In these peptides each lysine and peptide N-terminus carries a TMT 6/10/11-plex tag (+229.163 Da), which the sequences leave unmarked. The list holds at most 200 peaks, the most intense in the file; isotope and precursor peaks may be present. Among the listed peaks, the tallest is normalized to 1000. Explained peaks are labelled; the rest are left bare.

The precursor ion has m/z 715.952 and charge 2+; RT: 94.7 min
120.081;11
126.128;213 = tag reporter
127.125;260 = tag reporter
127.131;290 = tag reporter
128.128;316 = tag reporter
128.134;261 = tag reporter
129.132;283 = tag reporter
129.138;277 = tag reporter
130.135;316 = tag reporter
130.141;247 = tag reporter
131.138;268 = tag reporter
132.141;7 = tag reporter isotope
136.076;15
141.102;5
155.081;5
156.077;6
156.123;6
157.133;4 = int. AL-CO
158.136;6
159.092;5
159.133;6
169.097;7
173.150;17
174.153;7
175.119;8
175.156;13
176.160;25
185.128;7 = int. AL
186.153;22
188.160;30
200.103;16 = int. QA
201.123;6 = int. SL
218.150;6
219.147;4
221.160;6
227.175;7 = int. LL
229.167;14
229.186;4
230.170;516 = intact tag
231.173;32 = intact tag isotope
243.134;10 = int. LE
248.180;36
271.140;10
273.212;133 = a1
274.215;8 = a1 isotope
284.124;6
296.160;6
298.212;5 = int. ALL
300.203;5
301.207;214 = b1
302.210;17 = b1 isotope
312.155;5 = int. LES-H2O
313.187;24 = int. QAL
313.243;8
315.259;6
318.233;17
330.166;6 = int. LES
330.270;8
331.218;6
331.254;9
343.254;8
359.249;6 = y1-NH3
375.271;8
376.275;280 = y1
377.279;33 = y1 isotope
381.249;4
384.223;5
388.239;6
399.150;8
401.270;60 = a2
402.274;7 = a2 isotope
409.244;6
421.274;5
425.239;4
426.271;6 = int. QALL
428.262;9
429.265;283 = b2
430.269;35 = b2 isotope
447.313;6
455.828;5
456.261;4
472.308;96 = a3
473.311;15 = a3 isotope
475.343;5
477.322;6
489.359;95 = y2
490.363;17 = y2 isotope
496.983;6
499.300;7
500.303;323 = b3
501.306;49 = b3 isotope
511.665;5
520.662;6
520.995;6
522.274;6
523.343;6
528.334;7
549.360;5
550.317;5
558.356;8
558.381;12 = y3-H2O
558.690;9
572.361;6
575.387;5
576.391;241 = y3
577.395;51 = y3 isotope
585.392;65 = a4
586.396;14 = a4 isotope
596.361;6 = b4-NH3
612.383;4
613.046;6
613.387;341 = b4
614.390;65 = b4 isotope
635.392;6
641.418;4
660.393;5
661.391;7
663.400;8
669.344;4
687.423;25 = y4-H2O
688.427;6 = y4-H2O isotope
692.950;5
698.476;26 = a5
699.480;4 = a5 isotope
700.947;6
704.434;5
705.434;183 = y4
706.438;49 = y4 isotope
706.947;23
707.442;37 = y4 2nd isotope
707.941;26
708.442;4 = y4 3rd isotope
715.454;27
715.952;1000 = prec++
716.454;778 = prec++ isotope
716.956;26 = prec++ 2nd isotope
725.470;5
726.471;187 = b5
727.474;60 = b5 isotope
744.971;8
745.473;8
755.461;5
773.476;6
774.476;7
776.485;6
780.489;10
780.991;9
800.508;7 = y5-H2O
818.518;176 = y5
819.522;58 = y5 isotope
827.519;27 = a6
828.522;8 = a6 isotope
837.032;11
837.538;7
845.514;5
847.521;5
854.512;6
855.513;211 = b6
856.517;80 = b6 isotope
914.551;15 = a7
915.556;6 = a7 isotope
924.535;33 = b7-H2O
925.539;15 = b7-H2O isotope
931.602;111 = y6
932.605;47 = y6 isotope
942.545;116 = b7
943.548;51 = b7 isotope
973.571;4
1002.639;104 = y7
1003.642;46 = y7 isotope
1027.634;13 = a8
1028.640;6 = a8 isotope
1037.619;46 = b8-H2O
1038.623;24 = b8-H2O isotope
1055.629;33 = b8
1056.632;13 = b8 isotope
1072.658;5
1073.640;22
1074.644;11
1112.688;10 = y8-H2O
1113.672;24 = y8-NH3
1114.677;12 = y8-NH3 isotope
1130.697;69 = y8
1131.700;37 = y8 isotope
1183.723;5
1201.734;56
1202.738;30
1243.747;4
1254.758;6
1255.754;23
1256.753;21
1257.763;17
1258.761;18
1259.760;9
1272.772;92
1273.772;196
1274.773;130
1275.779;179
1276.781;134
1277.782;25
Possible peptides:
- AQALLESLK 99%
Bonds covered: 8 of 8 | Residues whose order the peaks leave open: none

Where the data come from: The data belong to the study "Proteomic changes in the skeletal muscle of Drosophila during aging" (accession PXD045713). The sample originates from Drosophila melanogaster. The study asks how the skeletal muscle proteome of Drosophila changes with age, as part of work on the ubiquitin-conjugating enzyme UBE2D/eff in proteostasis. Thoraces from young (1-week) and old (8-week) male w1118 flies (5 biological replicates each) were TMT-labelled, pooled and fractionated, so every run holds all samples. Recorded for this sample: run type: fraction series; strain: w1118; material: thorax (skeletal muscle), male; mixed conditions: age 1 week and 8 weeks; fraction: 8. The proteins were cleaved with trypsin. Spectra were acquired by HCD fragmentation; the instrument was Orbitrap Fusion.